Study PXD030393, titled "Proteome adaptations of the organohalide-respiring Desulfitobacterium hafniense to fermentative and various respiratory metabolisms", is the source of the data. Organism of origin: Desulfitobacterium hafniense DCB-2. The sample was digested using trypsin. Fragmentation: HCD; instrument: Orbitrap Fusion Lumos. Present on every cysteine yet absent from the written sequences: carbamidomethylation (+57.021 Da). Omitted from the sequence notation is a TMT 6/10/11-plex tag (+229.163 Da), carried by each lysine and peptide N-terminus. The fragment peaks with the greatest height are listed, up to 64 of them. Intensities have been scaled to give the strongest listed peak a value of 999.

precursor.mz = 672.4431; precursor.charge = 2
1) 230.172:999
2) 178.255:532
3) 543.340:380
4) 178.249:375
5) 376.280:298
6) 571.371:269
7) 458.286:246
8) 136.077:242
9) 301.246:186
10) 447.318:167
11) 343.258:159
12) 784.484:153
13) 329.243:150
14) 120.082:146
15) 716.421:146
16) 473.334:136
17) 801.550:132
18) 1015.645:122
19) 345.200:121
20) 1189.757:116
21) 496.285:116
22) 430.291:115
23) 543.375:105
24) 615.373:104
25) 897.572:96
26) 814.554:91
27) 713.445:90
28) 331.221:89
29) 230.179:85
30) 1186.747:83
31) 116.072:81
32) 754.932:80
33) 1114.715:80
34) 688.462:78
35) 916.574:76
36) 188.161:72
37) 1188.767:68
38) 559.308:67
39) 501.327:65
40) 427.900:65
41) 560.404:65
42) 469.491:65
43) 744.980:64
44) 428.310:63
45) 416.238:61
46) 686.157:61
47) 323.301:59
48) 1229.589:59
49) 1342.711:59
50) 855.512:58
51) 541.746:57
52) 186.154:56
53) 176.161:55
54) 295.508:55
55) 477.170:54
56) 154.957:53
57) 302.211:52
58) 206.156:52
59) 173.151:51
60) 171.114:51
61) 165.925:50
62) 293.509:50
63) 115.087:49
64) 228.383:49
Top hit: VVDLGAIAK (prob. 0.99)
PTMs: only the fixed ones; Chemical formula: C56[13C]8H112N12[15N]2O16; Theoretical neutral mass: 1342.8590 Da; Precursor error: +9.4 ppm; Matched intensity: 40%; Backbone bonds with an ion: 8 of 8; Source protein: FAD:protein FMN transferase (Dhaf_1504, B8FP31); Species: Desulfitobacterium hafniense; Measured neutral mass: 1342.872 Da
Marked peaks: 230.172 = whole tag | 543.340 = b3 | 376.280 = y1 | 301.246 = a1 | 447.318 = y2 | 784.484 = b6 | 329.243 = b1 | 801.550 = y6 | 1015.645 = y8 | 430.291 = y2-NH3 | 543.375 = y3-NH3 | 897.572 = b7 | 713.445 = b5 | 688.462 = y5 | 916.574 = y7 | 560.404 = y3 | 428.310 = b2